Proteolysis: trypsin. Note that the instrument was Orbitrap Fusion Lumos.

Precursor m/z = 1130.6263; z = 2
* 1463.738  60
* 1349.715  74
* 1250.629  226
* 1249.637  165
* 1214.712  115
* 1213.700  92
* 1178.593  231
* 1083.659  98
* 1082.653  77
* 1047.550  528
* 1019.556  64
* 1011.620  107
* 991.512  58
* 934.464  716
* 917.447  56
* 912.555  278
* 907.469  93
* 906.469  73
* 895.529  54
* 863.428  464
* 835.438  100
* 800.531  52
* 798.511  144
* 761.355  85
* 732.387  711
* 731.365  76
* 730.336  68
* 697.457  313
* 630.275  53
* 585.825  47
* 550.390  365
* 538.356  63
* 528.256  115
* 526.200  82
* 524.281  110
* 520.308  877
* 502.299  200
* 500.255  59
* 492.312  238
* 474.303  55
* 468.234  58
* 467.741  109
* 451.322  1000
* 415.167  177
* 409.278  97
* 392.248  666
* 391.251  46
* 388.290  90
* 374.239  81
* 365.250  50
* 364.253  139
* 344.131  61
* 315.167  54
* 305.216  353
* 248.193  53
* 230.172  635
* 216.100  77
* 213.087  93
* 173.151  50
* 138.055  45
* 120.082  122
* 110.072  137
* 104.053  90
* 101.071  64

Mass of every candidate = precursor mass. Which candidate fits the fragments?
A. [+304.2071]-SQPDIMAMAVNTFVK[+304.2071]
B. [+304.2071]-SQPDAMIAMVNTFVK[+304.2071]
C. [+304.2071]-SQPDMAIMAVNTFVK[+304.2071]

Best fit: C
Counting the matched b and y ions gives 14 for A, 13 for B and 16 for C.

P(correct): 0.99
Peak identities: 451.322: y1 | 520.308: b2 | 934.464: b6 | 732.387: b4 | 392.248: b1 | 1047.550: b7 | 863.428: b5 | 550.390: y2 | 305.216: intact tag | 697.457: y3 | 912.555: y5 | 492.312: a2 | 1178.593: b8 | 502.299: b2-H2O | 415.167: int. PDMA | 1249.637: b9 | 798.511: y4 | 364.253: a1 | 120.082: imm. F | 1214.712: y8 isotope | 1011.620: y6 | 835.438: a5 | 1083.659: y7 isotope | 213.087: int. PD | 1213.700: y8 | 104.053: imm. M | 1082.653: y7 | 216.100: int. NT | 906.469: a6 | 101.071: imm. Q | 1019.556: a7 | 344.131: int. PDM | 917.447: b6-NH3 | 895.529: y5-NH3 | 315.167: int. VNT